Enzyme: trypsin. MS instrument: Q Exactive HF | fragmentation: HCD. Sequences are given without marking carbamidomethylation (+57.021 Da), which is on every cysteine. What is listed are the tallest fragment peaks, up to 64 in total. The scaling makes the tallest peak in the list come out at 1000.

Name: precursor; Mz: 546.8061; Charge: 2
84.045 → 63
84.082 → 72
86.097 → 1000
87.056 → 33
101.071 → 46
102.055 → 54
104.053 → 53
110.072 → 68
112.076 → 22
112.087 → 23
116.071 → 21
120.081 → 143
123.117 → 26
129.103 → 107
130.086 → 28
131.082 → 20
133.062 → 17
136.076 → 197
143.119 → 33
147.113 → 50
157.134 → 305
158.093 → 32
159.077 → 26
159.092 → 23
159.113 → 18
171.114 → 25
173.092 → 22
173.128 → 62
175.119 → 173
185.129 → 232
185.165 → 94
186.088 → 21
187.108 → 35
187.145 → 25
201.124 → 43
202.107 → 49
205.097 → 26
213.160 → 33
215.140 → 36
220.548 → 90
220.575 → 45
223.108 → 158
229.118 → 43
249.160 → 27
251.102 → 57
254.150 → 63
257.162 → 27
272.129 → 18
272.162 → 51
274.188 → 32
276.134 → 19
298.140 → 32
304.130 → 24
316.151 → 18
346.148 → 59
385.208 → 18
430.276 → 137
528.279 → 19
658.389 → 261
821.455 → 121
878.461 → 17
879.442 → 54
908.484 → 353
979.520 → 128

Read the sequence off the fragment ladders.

The precursor has m/z 546.8061 and charge 2+, which gives a neutral mass of 1091.598 Da.

y series, reading in from the C-terminus, initial value water plus a proton (19.018):
y1 175.119: +156.101 = R
y2 274.188: +99.069 = V
y(n) 430.276: +156.088 = perhaps R, or G + V (order unknown)
y(n) 658.389: +228.113 = perhaps D + L/I, or E + V, or M + P (order unknown)
y(n) 821.455: +163.066 = Y
y(n) 908.484: +87.029 = S
y(n) 979.520: +71.036 = A
Going from the last y ion to the whole peptide (MH+): 113.08 = L/I

b ladder as read from the N-terminus, with a proton (1.007) as the base:
b2 185.129: +184.122 = perhaps A + L/I (order unknown)
b3 272.162: +87.033 = S

Putting the steps together: LASY[228.113][156.088]VR. This is not a full sequence. L = Leu or Ile.

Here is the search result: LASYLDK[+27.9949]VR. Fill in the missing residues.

- LD: calculated 228.111, observed 228.113
- K[+27.9949]: calculated 156.090, observed 156.088
Peptide mass: 1091.598 Da (calculated).

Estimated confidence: 0.90
Ion assignments: 86.097 immonium L/I | 112.087 immonium R-NH3 | 131.082 internal AS-CO | 136.076 immonium Y | 157.134 a2 | 158.093 y1-NH3 | 159.077 internal AS | 175.119 y1 | 185.129 b2 | 201.124 internal LD-CO | 223.108 internal SY-CO | 229.118 internal LD | 251.102 internal SY | 254.150 b3-H2O | 257.162 y2-NH3 | 272.162 b3 | 274.188 y2 | 385.208 internal LDK[+27.9949] | 430.276 y3 | 528.279 y4-NH3 | 658.389 y5 | 821.455 y6 | 908.484 y7 | 979.520 y8